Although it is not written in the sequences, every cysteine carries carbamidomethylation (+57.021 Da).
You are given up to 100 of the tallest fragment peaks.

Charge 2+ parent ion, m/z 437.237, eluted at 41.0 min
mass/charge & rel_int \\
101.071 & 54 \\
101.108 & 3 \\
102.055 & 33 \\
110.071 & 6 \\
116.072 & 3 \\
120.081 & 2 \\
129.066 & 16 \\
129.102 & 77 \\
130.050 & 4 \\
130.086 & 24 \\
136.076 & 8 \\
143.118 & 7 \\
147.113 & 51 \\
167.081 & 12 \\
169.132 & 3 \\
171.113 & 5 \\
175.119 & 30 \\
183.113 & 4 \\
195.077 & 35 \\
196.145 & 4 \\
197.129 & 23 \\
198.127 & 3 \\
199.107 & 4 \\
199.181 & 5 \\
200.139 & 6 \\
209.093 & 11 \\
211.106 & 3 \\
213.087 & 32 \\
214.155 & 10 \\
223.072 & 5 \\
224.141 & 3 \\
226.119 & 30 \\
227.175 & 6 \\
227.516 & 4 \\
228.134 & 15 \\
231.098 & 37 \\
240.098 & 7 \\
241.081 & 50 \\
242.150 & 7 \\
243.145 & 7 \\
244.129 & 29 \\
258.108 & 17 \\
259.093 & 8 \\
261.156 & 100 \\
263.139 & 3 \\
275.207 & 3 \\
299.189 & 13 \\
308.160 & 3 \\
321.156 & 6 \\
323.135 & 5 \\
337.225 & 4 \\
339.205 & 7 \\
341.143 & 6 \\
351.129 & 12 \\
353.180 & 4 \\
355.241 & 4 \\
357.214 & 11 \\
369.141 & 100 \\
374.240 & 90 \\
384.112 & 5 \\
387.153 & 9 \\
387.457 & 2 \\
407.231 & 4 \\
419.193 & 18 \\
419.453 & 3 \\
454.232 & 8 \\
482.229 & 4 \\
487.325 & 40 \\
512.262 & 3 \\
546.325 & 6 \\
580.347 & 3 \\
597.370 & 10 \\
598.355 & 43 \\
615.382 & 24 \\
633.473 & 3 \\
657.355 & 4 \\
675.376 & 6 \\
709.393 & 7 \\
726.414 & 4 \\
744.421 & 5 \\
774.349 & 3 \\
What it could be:
1. EEQILNK, 0.99
Modifications: none
Molecular formula: C37H64N10O14
Calculated mass: 872.4603 Da
Intensity explained: 68%
Bond coverage: 6 of 6
Source protein: Succinate dehydrogenase [ubiquinone] cytochrome b subunit, mitochondrial (SDH3, P33421)
Residues: 64-70
Organism: Saccharomyces cerevisiae
Observed mass: 872.459 Da
Annotation: 261.156 is y2 | 369.141 is b3-H2O | 374.240 is y3 | 129.102 is y1-H2O | 101.071 is Imm-Q | 147.113 is y1 | 241.081 is b2-H2O | 598.355 is y5-NH3 | 487.325 is y4 | 231.098 is a2 | 102.055 is a1 | 244.129 is y2-NH3 | 615.382 is y5 | 130.086 is y1-NH3 | 258.108 is internal EQ | 228.134 is internal LN | 357.214 is y3-NH3 | 214.155 is internal QI-CO | 387.153 is b3 | 259.093 is b2 | 243.145 is y2-H2O | 240.098 is internal EQ-H2O | 242.150 is internal QI | 227.175 is internal IL | 200.139 is internal LN-CO | 199.181 is internal IL-CO | 744.421 is y6 | 726.414 is y6-H2O | 482.229 is b4-H2O | 101.108 is Imm-K

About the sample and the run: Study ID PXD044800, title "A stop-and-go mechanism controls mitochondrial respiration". Species sampled: Saccharomyces cerevisiae. Experimental condition: material: mitochondria. Proteins were proteolysed with trypsin. Instrument = Orbitrap Exploris 480.